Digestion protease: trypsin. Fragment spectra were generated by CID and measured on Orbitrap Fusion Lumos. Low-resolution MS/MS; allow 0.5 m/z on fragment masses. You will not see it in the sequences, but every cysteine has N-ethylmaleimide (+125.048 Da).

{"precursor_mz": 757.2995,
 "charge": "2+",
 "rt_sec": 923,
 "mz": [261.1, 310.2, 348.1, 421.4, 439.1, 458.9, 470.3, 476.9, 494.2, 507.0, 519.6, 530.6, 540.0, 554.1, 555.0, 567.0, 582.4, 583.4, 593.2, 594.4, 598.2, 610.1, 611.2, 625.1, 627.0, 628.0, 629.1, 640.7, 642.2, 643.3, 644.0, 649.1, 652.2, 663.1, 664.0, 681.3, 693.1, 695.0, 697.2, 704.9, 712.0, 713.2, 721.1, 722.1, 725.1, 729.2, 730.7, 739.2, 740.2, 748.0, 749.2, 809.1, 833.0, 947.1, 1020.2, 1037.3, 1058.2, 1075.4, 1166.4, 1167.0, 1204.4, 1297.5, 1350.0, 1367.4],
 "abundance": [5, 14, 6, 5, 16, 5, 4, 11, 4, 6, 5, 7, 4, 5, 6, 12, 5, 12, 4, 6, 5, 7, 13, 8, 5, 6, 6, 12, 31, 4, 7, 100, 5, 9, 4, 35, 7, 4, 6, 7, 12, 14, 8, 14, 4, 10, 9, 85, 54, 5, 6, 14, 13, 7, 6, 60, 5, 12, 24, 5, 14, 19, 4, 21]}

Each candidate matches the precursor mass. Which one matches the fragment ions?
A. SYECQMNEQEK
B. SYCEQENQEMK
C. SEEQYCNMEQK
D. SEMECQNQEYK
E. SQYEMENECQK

D, namely SEMECQNQEYK.

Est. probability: 0.99
Identified fragments: 310.2 y2, 439.1 y3, 567.0 y4, 681.3 y5, 809.1 y6, 1037.3 y7, 1166.4 y8, 1297.5 y9, 649.1 y9^2, 348.1 b3, 476.9 b4, 833.0 b6, 947.1 b7, 1075.4 b8, 1204.4 b9, 1367.4 b10, 663.1 y5-18, 1058.2 b8-17, 664.0 y5-18 M+1